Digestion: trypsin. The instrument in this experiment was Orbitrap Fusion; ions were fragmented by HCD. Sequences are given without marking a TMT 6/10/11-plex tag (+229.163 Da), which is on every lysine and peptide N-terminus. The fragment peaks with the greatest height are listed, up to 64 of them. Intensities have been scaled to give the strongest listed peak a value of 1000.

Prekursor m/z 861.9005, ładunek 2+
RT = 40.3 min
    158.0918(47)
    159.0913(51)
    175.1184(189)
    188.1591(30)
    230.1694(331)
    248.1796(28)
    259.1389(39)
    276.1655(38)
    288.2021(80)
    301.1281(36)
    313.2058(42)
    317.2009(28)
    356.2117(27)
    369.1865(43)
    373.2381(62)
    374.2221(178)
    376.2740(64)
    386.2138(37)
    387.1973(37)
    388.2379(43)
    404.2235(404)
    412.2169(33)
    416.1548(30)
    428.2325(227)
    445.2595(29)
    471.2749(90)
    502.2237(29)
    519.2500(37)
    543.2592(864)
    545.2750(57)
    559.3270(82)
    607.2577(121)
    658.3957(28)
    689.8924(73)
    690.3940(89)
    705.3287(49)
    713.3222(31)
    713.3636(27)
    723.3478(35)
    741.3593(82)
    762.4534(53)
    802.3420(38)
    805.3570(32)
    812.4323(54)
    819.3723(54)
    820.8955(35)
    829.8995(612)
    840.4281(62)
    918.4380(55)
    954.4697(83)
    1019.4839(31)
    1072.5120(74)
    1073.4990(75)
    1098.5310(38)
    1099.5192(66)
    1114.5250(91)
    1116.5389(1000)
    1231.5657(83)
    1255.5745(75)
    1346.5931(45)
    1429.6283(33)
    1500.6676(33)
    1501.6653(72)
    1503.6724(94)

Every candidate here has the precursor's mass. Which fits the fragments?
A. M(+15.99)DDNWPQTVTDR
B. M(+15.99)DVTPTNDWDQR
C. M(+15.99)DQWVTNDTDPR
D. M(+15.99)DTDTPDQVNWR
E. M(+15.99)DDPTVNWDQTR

M(+15.99)DDPTVNWDQTR, candidate E. Match counts for b and y ions: 5 for A, 3 for B, 4 for C, 3 for D and 13 for E.

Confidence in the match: very high
What each peak is: 1116.5389 -> y9, 543.2592 -> b3-CH4SO, 829.8995 -> prec-CH4SO++, 404.2235 -> y3, 230.1694 -> tag ion, 428.2325 -> b2-CH4SO, 175.1184 -> y1, 607.2577 -> b3, 1231.5657 -> y10, 954.4697 -> b7-CH4SO, 741.3593 -> b5-CH4SO, 1255.5745 -> b9-CH4SO, 1099.5192 -> y9-NH3, 840.4281 -> b6-CH4SO, 918.4380 -> y7, 819.3723 -> y6, 159.0913 -> imm. W, 705.3287 -> y5, 158.0918 -> y1-NH3, 1346.5931 -> y11, 259.1389 -> y2-NH3, 276.1655 -> y2, 802.3420 -> y6-NH3, 1098.5310 -> y9-H2O, 387.1973 -> y3-NH3, 386.2138 -> y3-H2O, 519.2500 -> y4, 412.2169 -> int. PTVN, 1429.6283 -> b10-H2O, 805.3570 -> b5, 1019.4839 -> y8, 713.3222 -> int. PTVNWD, 416.1548 -> int. NWD, 502.2237 -> y4-NH3